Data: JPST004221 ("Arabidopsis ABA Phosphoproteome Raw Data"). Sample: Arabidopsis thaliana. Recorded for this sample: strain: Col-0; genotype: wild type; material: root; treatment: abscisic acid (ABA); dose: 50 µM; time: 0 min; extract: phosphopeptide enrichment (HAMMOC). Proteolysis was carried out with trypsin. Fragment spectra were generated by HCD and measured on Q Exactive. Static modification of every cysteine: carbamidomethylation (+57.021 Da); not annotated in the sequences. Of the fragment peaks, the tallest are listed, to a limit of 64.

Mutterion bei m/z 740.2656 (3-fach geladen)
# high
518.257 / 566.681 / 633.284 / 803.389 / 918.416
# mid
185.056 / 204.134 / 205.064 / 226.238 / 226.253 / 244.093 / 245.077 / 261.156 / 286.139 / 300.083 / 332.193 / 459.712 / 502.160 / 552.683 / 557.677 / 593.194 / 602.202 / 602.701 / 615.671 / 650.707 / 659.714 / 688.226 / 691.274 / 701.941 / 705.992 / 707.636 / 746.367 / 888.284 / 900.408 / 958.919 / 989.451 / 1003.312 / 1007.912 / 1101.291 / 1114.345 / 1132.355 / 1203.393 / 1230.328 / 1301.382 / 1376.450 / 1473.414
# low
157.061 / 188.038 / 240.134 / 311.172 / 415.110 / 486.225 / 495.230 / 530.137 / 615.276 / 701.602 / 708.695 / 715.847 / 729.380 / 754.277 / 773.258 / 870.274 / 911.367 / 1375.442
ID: S[Phospho]DDDDKDDDEADGLDGEAGGK
Certainty: 0.99
Calculated mass: 2217.7707 Da
Precursor mass error: +1.9 ppm
Bond coverage: 11 of 20
Taxon: Arabidopsis thaliana
Neutral mass: 2217.775 Da
Order not fixed by the main ion series: S1-D3, D4-D9, G16-E17, G20-K21
Fragment matches: 204.134 [y2] | 261.156 [y3] | 332.193 [y4] | 518.257 [y6] | 633.284 [y7] | 746.367 [y8] | 803.389 [y9] | 918.416 [y10] | 459.712 [y10(2+)] | 989.451 [y11] | 495.230 [y11(2+)] | 911.367 [y18(2+)] | 1101.291 [b9] | 1230.328 [b10] | 615.671 [b10(2+)] | 708.695 [b12(2+)] | 1473.414 [b13] | 615.276 [y7-18] | 900.408 [y10-18] | 486.225 [y11-18(2+)] | 185.056 [b2-98] | 300.083 [b3-98] | 415.110 [b4-98] | 530.137 [b5-98] | 773.258 [b7-98] | 888.284 [b8-98] | 1003.312 [b9-98] | 502.160 [b9-98(2+)] | 1132.355 [b10-98] | 566.681 [b10-98(2+)] | 1203.393 [b11-98] | 602.202 [b11-98(2+)] | 659.714 [b12-98(2+)] | 1375.442 [b13-98] | 688.226 [b13-98(2+)] | 244.093 [internal ADG] | 245.077 [internal DE] | 286.139 [internal DGL] | 602.701 [b11-98(2+) isotope] | 1376.450 [b13-98 isotope]